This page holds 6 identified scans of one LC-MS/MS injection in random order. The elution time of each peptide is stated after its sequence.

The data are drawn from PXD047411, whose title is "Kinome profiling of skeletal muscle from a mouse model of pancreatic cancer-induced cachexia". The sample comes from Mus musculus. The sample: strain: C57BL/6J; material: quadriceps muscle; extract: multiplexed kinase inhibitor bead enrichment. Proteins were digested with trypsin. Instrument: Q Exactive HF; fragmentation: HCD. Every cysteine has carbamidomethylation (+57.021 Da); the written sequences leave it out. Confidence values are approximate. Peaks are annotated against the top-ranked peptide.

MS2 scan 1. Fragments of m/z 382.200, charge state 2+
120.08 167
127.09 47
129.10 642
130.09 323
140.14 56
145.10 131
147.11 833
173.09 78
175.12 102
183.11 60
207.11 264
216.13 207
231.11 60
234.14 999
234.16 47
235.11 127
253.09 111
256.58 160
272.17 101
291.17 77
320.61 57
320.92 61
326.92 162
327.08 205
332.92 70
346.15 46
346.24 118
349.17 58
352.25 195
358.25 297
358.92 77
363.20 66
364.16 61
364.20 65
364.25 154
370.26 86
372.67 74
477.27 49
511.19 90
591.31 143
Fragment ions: 234.14 -> y2, 147.11 -> y1, 129.10 -> y1-H2O, 130.09 -> y1-NH3, 216.13 -> y2-H2O, 591.31 -> y6, 145.10 -> a2, 173.09 -> b2, 291.17 -> y3, 477.27 -> y5
Interpretation: ATNSVGSK (confidence 0.99)
Retention time: 4.1 min

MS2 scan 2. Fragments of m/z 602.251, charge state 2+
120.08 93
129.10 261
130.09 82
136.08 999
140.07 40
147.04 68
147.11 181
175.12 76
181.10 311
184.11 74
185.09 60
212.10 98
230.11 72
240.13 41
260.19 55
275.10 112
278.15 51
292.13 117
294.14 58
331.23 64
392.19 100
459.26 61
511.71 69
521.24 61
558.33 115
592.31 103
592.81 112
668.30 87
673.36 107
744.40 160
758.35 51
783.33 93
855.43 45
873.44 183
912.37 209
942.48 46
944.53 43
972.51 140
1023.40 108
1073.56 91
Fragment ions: 136.08 -> imm(Y), 129.10 -> y1-H2O, 912.37 -> y7, 147.11 -> y1, 292.13 -> b2, 275.10 -> b2-NH3, 1023.40 -> y8-NH3, 392.19 -> y3, 120.08 -> imm(F), 783.33 -> y6, 668.30 -> y5, 130.09 -> y1-NH3, 511.71 -> y8-H2O++, 521.24 -> y4, 278.15 -> y2
Interpretation: YQEDFENMK (confidence 0.99)
Probable second peptide in the scan: QTVEADVNGLR/2 at m/z 601.31, with 175.12 -> y1, 230.11 -> b2, 459.26 -> y4, 558.33 -> y5, 673.36 -> y6, 744.40 -> y7, 873.44 -> y8, 972.51 -> y9
Retention time: 44.5 min

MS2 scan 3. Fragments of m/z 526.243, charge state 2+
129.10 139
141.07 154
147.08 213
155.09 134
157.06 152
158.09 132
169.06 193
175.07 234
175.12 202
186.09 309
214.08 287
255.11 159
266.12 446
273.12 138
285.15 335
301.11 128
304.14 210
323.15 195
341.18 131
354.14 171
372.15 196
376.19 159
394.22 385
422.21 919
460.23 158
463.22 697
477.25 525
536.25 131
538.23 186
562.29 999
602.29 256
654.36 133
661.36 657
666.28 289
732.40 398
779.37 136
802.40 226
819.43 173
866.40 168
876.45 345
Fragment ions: 186.09 -> b2, 666.28 -> y5, 602.29 -> y5-CH4SO, 802.40 -> y7-CH4SO, 175.12 -> y1, 169.06 -> b2-NH3, 538.23 -> y4, 866.40 -> y7, 255.11 -> b3-H2O, 273.12 -> b3, 779.37 -> y6, 158.09 -> a2
Interpretation: ANSLQM[Oxidation]SER (confidence 0.99)
Retention time: 9.2 min

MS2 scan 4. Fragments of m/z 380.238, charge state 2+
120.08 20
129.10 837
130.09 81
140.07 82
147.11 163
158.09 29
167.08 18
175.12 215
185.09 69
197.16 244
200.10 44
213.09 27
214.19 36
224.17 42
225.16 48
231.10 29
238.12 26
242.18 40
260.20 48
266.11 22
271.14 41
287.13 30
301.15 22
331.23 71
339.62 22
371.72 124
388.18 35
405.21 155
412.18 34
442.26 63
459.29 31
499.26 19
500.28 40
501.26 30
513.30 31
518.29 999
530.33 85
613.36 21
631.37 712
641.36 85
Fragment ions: 129.10 -> y1-H2O, 631.37 -> y6, 147.11 -> y1, 371.72 -> parent-NH3++, 530.33 -> y5, 130.09 -> y1-NH3, 331.23 -> y3, 442.26 -> y4-NH3, 260.20 -> y2, 271.14 -> AQA internal, 242.18 -> y2-H2O, 500.28 -> b5, 513.30 -> y5-NH3, 459.29 -> y4, 301.15 -> TAQ internal, 613.36 -> b6
Interpretation: KTAQAIK (confidence 0.99)
Retention time: 7.5 min

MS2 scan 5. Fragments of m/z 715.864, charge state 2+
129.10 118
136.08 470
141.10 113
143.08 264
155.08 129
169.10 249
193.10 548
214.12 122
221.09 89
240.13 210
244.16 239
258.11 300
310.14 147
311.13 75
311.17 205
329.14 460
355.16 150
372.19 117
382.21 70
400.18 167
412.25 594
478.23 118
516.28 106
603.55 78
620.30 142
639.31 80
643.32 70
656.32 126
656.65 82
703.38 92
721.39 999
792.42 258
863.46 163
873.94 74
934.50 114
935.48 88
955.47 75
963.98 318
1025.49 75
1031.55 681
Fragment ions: 721.39 -> y7, 1031.55 -> y11, 412.25 -> y4, 329.14 -> b4, 258.11 -> AAD internal, 143.08 -> b2, 792.42 -> y8, 169.10 -> AP internal, 244.16 -> y2, 240.13 -> APA internal, 311.17 -> APAA internal, 400.18 -> b5, 863.46 -> y9, 355.16 -> ADAP internal, 310.14 -> PPD internal, 214.12 -> b3, 129.10 -> y1-H2O, 478.23 -> PPDPA internal, 372.19 -> a5, 934.50 -> y10, 141.10 -> AP-CO internal, 516.28 -> y11++, 703.38 -> y7-H2O, 639.31 -> b8, 311.13 -> b4-H2O
Interpretation: AAADAPAAAPPDPAPK (confidence 0.99)
Retention time: 38.0 min

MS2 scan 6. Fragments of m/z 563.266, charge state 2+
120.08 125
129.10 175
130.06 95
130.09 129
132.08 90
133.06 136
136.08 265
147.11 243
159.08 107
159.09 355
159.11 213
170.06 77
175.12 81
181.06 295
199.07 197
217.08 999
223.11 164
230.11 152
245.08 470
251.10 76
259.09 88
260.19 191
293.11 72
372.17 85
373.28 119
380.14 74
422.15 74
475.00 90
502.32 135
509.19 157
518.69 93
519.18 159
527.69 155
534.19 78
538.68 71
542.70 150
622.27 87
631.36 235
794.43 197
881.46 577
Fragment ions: 217.08 -> a2, 881.46 -> y7, 245.08 -> b2, 136.08 -> imm(Y), 147.11 -> y1, 631.36 -> y5, 794.43 -> y6, 260.19 -> y2, 129.10 -> y1-H2O, 223.11 -> SY-CO internal, 509.19 -> ESYE internal, 502.32 -> y4, 130.09 -> y1-NH3, 373.28 -> y3, 259.09 -> EE internal, 372.17 -> EEL internal, 251.10 -> SY internal, 422.15 -> YEE internal, 380.14 -> ESY internal, 293.11 -> YE internal
Interpretation: DESYEELLK (confidence 0.99)
Retention time: 70.6 min